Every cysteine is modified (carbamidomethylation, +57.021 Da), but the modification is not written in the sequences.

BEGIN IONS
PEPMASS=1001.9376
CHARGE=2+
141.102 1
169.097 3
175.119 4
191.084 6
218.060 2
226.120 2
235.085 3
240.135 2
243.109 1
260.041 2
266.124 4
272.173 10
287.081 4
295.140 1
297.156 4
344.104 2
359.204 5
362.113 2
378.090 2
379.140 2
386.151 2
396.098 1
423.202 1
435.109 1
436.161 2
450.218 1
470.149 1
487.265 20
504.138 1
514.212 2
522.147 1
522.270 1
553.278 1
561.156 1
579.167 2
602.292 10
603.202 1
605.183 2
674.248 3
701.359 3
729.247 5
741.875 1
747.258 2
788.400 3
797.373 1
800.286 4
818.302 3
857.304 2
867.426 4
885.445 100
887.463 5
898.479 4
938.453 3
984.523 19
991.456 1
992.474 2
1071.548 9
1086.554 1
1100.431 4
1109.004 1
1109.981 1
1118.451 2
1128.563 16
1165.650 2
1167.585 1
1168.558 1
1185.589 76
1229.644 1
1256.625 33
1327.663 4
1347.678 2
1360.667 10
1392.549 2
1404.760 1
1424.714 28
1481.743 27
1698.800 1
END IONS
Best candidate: GSCGCGPAAGGSVPSVDQSPR
Estimated confidence: 99%
PTMs: only the fixed ones
Chemical formula: C78H127N27O31S2
Precursor mass error: -1.3 ppm
Intensity explained: 85%
Protein: Catabolite control protein A (ccpA1, A0ABY3Z1D7)
Location: 335-355
Ions assigned: 175.12 = y1 +R, 272.17 = y2 +P, 359.20 = y3 +S, 487.27 = y4 +Q, 602.29 = y5 +D, 701.36 = y6 +V, 788.40 = y7 +S, 885.45 = y8 +P, 984.52 = y9 +V, 1071.55 = y10 +S, 1128.56 = y11 +G, 1185.59 = y12 +G, 1256.63 = y13 +A, 1327.66 = y14 +A, 1424.71 = y15 +P, 1481.74 = y16 +G, 1698.80 = y18 +GC, 362.11 = b4, 522.15 = b5 +C, 579.17 = b6 +G, 747.26 = b8 +PA, 818.30 = b9 +A, 1118.45 = b13, 867.43 = y8-H2O, 1167.59 = y12-H2O, 1168.56 = y12-NH3, 287.08 = b3-H2O, 344.10 = b4-H2O, 504.14 = b5-H2O, 561.16 = b6-H2O, 729.25 = b8-H2O, 800.29 = b9-H2O, 857.30 = b10-H2O, 1100.43 = b13-H2O, 141.10 = internal PA-CO, 169.10 = internal PA, 218.06 = internal CG, 226.12 = internal GPA, 240.14 = internal PAA, 297.16 = internal GPAA, 378.09 = internal CGC, 386.15 = internal CGPA

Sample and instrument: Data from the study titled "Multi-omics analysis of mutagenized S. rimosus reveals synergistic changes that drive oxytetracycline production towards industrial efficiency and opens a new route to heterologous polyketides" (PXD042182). The material is from Streptomyces rimosus subsp. rimosus. Glass-bead lysis in ammonium bicarbonate, trifluoroethanol, DTT/iodoacetamide, trypsin digestion, SepPak cleanup; nanoLC C18 67 min gradient on Q Exactive Plus, data-dependent top 10 HCD; MaxQuant label-free quantification. Experimental condition: material: cells. Cleavage enzyme: trypsin. The software merged each recognised isotope cluster into one peak at charge 1.